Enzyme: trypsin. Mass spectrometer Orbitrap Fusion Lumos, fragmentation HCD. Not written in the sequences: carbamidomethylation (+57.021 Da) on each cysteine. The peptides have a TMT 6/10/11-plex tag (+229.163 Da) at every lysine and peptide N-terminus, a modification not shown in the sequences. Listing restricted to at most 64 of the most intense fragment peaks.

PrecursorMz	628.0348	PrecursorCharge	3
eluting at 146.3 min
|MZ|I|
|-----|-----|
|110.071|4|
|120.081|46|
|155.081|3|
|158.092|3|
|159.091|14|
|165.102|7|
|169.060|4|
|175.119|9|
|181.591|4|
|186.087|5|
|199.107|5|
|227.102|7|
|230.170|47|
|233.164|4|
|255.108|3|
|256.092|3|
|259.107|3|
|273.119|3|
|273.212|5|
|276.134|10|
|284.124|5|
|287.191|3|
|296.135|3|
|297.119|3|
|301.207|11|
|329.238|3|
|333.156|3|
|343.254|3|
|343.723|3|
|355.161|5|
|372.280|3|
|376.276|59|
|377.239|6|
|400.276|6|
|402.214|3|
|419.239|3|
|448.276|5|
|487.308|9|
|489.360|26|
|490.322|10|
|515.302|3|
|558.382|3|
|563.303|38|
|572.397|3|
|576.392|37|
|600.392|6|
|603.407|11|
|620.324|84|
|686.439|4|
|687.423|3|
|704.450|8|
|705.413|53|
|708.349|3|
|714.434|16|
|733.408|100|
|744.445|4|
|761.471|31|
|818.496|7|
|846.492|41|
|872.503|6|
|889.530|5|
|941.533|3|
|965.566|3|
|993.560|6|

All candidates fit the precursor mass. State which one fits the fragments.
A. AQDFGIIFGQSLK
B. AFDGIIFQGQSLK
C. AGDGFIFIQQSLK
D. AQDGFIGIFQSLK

Answer: B
How many b and y ions does each candidate match? 6 for A, 13 for B, 6 for C and 5 for D.

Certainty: 99%
Labelled peaks: 120.081 F immonium, 158.092 int. QG-28, 186.087 int. QG, 230.170 whole tag, 255.108 int. GQS-18, 273.119 int. GQS, 273.212 a1, 276.134 int. FQ, 301.207 b1, 333.156 int. FQG, 343.723 y4-18^2+, 376.276 y1, 448.276 b2, 489.360 y2, 558.382 y3-18, 563.303 b3, 576.392 y3, 620.324 b4, 686.439 y4-18, 687.423 y4-17, 704.450 y4, 705.413 a5, 733.408 b5, 744.445 y5-17, 761.471 y5, 818.496 a6, 846.492 b6, 872.503 y6-17, 889.530 y6, 965.566 a7, 993.560 b7